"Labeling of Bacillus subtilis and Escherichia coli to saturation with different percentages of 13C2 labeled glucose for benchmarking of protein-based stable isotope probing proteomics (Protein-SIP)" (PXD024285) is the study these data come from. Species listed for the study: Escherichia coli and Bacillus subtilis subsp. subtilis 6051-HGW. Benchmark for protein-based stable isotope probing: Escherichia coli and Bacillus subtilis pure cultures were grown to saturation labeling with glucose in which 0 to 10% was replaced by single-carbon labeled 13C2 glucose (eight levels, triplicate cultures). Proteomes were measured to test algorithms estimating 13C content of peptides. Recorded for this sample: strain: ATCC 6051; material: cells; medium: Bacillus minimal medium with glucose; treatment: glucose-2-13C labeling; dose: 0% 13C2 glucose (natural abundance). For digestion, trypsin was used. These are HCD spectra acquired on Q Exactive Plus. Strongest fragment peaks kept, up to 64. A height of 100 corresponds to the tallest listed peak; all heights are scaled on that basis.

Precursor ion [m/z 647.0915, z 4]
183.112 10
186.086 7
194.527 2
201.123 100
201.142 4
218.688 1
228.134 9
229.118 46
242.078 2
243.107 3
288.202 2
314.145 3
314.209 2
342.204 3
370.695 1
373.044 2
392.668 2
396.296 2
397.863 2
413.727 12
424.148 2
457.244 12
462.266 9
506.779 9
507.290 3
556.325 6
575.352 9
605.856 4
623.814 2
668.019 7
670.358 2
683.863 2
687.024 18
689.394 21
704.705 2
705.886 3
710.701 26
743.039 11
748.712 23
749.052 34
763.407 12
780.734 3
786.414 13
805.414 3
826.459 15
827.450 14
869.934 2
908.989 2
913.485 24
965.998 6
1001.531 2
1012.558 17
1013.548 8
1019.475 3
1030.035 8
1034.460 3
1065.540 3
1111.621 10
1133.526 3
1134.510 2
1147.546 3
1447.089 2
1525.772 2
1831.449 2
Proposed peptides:
1. DLINAGANYKDAEVVVSHNIVTSR [0.99]
Modified residues: none
Backbone bonds with an ion: 19 of 23
Protein: Putative cysteine protease YraA (yraA, O06006)
Species: Bacillus subtilis
Stretches of unproven order: D1-L2, V21-R24
Peaks accounted for:
| m/z | ion |
|---|---|
| 186.086 | int NA |
| 201.123 | a2 |
| 228.134 | int IN |
| 229.118 | b2 |
| 243.107 | int NAG |
| 314.145 | int NAGA |
| 314.209 | a3 |
| 342.204 | b3 |
| 413.727 | y7^2+ |
| 457.244 | y8^2+ |
| 462.266 | y4 |
| 506.779 | y9^2+ |
| 556.325 | y10^2+ |
| 575.352 | y5 |
| 605.856 | y11^2+ |
| 623.814 | b12^2+ |
| 668.019 | y18^3+ |
| 670.358 | y12^2+ |
| 687.024 | y19^3+ |
| 689.394 | y6 |
| 705.886 | y13^2+ |
| 710.701 | y20^3+ |
| 748.712 | y21^3+ |
| 749.052 | y21^3+ 13C |
| 763.407 | y14^2+ |
| 786.414 | y22^3+ |
| 826.459 | y7 |
| 827.450 | y15^2+ |
| 908.989 | y16^2+ |
| 913.485 | y8 |
| 965.998 | y17^2+ |
| 1001.531 | y18^2+ |
| 1012.558 | y9 |
| 1030.035 | y19^2+ |
| 1065.540 | y20^2+ |
| 1111.621 | y10 |
| 1525.772 | y14 |